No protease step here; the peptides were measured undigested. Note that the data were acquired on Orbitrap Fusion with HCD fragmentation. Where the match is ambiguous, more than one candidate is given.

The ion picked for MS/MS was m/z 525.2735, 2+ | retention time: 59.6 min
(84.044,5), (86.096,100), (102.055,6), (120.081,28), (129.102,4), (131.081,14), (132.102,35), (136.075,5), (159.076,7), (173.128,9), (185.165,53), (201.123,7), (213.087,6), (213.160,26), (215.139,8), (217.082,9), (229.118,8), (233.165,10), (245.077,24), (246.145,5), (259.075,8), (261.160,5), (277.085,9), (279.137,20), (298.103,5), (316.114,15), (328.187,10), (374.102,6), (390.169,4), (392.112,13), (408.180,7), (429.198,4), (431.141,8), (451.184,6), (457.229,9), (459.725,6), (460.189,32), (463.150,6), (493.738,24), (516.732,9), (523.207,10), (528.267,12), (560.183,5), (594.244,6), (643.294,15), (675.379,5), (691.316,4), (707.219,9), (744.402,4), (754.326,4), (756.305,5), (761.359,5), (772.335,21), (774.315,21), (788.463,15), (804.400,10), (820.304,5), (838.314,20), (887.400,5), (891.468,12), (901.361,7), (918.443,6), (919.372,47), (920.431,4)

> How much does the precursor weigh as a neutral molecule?
It comes to 1048.532 Da, via (m/z − 1.00728) × 2.

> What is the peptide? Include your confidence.
SAFDRNLNL, 0.99

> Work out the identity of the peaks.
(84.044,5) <?>, (86.096,100) <L/I immonium>, (102.055,6) <?>, (120.081,28) <F immonium>, (129.102,4) <?>, (131.081,14) <a2+>, (132.102,35) <y1+>, (136.075,5) <?>, (159.076,7) <b2+>, (173.128,9) <?>, (185.165,53) <?>, (201.123,7) <?>, (213.087,6) <?>, (213.160,26) <?>, (215.139,8) <?>, (217.082,9) <?>, (229.118,8) <y2-NH3+>, (233.165,10) <?>, (245.077,24) <?>, (246.145,5) <y2+>, (259.075,8) <?>, (261.160,5) <?>, (277.085,9) <?>, (279.137,20) <?>, (298.103,5) <?>, (316.114,15) <?>, (328.187,10) <?>, (374.102,6) <?>, (390.169,4) <?>, (392.112,13) <?>, (408.180,7) <?>, (429.198,4) <?>, (431.141,8) <?>, (451.184,6) <?>, (457.229,9) <?>, (459.725,6) <b8++>, (460.189,32) <?>, (463.150,6) <?>, (493.738,24) <?>, (516.732,9) <?>, (523.207,10) <?>, (528.267,12) <?>, (560.183,5) <?>, (594.244,6) <?>, (643.294,15) <?>, (675.379,5) <?>, (691.316,4) <b6+>, (707.219,9) <?>, (744.402,4) <y6+>, (754.326,4) <?>, (756.305,5) <?>, (761.359,5) <?>, (772.335,21) <?>, (774.315,21) <?>, (788.463,15) <?>, (804.400,10) <b7+>, (820.304,5) <?>, (838.314,20) <?>, (887.400,5) <?>, (891.468,12) <y7+>, (901.361,7) <?>, (918.443,6) <b8+>, (919.372,47) <?>, (920.431,4) <?>
Further peaks fit a co-eluting peptide: VLDEADEM[+15.9949]L/2 at m/z 525.74, with b2+ 213.160, y2+ 279.137, b3+ 328.187, y3+ 408.180, b4+ 457.229, y4+ 523.207, b5+ 528.267, y5+ 594.244, b6+ 643.294, b7+ 772.335, y7+ 838.314, b8+ 919.372